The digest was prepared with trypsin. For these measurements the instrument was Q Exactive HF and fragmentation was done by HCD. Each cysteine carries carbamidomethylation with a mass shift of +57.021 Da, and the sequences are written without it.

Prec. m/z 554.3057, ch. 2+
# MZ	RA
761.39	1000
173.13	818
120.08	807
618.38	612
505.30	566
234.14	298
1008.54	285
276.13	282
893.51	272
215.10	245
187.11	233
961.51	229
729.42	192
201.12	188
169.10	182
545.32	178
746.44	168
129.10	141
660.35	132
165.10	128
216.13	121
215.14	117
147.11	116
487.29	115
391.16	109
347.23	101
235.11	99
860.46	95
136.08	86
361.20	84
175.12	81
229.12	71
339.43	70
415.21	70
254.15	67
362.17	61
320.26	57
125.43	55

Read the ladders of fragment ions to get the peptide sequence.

The precursor m/z of 554.3057 at charge 2+ translates to a neutral mass of 1106.597 Da.

y ladder (C-terminus first), start = water + proton (19.018):
y1 147.11: +128.09 = K
y2 234.14: +87.03 = S
y3 347.23: +113.09 = L/I
y5 505.30: +158.07 = a gap that could be A + S, or G + T
y6 618.38: +113.08 = L/I
y7 746.44: +128.06 = Q
y8 893.51: +147.07 = F
y9 1008.54: +115.03 = D
Gap from the last y ion to MH+: 99.06 = V

b-ion series, N-terminus onward, starting at 1.007 (a proton):
b2 215.10: +214.09 = a gap that could be D + V
b3 362.17: +147.07 = F

Putting the steps together: VDFQL(158.07 Da)LSK. This is not a full sequence. L = Leu or Ile.

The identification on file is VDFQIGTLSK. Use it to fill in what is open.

GT accounts for the 158.07 gap (calc. 158.069).
Whole peptide: calculated 1106.597 Da, measured 1106.597.

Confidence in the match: almost certain, 99%
Peak annotations: 173.13 int(LS-CO), 120.08 immonium F, 618.38 y6, 505.30 y5, 234.14 y2, 1008.54 y9, 276.13 int(FQ), 893.51 y8, 215.10 b2, 187.11 a2, 729.42 y7-NH3, 201.12 int(LS), 746.44 y7, 129.10 y1-H2O, 216.13 y2-H2O, 215.14 int(TL), 147.11 y1, 487.29 y5-H2O, 391.16 int(DFQ), 347.23 y3, 362.17 b3